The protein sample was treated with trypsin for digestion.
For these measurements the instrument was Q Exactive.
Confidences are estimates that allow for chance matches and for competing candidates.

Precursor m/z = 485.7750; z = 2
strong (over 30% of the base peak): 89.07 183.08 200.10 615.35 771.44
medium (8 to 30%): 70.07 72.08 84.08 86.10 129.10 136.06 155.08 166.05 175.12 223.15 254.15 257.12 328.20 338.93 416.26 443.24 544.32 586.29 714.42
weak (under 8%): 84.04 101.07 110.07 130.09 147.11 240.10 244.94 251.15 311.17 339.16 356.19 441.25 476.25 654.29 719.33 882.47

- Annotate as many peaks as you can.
  72.08 = immonium V, 84.04 = immonium Q-NH3, 86.10 = immonium L/I, 101.07 = immonium Q, 175.12 = y1+, 183.08 = b2-NH3+, 200.10 = b2+, 240.10 = b3-NH3+, 257.12 = b3+, 328.20 = a4+, 339.16 = b4-NH3+, 356.19 = b4+, 416.26 = y4+, 544.32 = y5+, 615.35 = y6+, 714.42 = y7+, 771.44 = y8+, 882.47 = y9-NH3+

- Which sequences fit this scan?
  AQGVAQGAIR (firm, 99%)

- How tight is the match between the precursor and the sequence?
  The calculated value is m/z 485.7751, and the resulting error is -0.1 ppm.

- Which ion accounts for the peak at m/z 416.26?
  What appears at m/z 416.26 is y4+, namely the last 4 residues (GAIR), charge 1+.